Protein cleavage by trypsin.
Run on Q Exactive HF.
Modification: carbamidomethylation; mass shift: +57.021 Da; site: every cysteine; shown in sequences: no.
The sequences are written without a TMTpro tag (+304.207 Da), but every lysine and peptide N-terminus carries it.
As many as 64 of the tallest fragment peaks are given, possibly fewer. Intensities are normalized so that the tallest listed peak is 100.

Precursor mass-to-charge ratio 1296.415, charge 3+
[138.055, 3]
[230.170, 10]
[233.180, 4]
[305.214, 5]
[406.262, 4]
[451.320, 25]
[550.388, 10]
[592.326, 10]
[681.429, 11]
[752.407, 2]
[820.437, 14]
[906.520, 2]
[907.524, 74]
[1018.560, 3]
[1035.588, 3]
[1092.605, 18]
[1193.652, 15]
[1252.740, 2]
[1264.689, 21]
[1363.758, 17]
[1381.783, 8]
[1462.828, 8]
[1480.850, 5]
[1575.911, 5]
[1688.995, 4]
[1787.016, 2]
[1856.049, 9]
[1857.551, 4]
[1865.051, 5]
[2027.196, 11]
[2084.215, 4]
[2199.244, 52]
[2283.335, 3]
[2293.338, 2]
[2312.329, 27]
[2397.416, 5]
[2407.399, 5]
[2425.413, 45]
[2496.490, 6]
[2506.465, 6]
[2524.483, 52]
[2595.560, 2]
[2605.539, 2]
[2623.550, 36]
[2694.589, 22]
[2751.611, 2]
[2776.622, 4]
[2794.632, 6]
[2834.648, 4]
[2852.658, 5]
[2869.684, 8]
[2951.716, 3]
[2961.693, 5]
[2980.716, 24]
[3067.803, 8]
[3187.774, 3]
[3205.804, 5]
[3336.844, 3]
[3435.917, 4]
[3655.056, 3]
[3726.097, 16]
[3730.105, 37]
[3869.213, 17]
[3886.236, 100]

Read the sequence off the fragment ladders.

A neutral mass of 3886.223 Da follows from the precursor at m/z 1296.415 with charge 3+.

y ladder from the C-terminus, baseline water + proton = 19.018:
y1 451.320: +432.302 = K(+304.21)
y2 550.388: +99.068 = V
y3 681.429: +131.041 = M
y5 907.524: +226.095 = a gap that could be E + P
y6 1035.588: +128.064 = Q
y7 1092.605: +57.017 = G
y8 1193.652: +101.047 = T
y9 1264.689: +71.037 = A
y10 1363.758: +99.069 = V
y11 1462.828: +99.070 = V
y12 1575.911: +113.083 = L/I
y13 1688.995: +113.084 = L/I
y? 2293.338: +604.343 = unidentified residues
y? 2407.399: +114.061 = N
y? 2506.465: +99.066 = V
y? 3067.803: +561.338 = a gap that could be E + K(+304.21)
Delta (MH+ - last y): 819.43 = unidentified residues

b series (read from the N-terminus; start 1.007, a proton):
b1 406.262: +405.255 = T with the terminal +304.21
b? 592.326: +186.064 = a gap that could be W, or A + D, or E + G
b? 820.437: +228.111 = a gap that could be D + L/I, or E + V, or M + P
b? 1252.740: +432.303 = K(+304.21)
b? 1381.783: +129.043 = E
b? 1480.850: +99.067 = V
b? 2027.196: +546.346 = a gap that could be K(+304.21) + N
b? 2084.215: +57.019 = G
b? 2199.244: +115.029 = D
b? 2312.329: +113.085 = L/I
b? 2425.413: +113.084 = L/I
b? 2524.483: +99.070 = V
b? 2623.550: +99.067 = V
b? 2694.589: +71.039 = A
b? 2852.658: +158.069 = a gap that could be A + S, or G + T
b? 2980.716: +128.058 = Q

From b 2027.196, y 2293.338 and the neutral mass: 432.30 = K(+304.21)

From these steps alone: T[186.064][228.111]KEVNKGDLLVVATGQ[226.095]MVK. L is written for L/I.

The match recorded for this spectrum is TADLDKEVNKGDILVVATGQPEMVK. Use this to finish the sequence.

186.064: AD, 186.064 by calculation
228.111: LD, 228.111 by calculation
226.095: PE, 226.095 by calculation
The peptide's calculated mass is 3886.223 Da.

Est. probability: 99%
Marked peaks: {"451.320": "y1", "550.388": "y2", "681.429": "y3", "907.524": "y5", "1035.588": "y6", "1092.605": "y7", "1193.652": "y8", "1264.689": "y9", "1363.758": "y10", "1462.828": "y11", "1575.911": "y12", "1688.995": "y13", "2293.338": "y16", "2407.399": "y17", "2506.465": "y18", "3067.803": "y20", "406.262": "b1", "592.326": "b3", "820.437": "b5", "1252.740": "b6", "1381.783": "b7", "1480.850": "b8", "2027.196": "b10", "2084.215": "b11", "2199.244": "b12", "2312.329": "b13", "2425.413": "b14", "2524.483": "b15", "2623.550": "b16", "2694.589": "b17", "2852.658": "b19", "2980.716": "b20", "1018.560": "y6-NH3", "2605.539": "b16-H2O", "2834.648": "b19-H2O", "2397.416": "a14", "2496.490": "a15", "2595.560": "a16", "305.214": "tag ion"}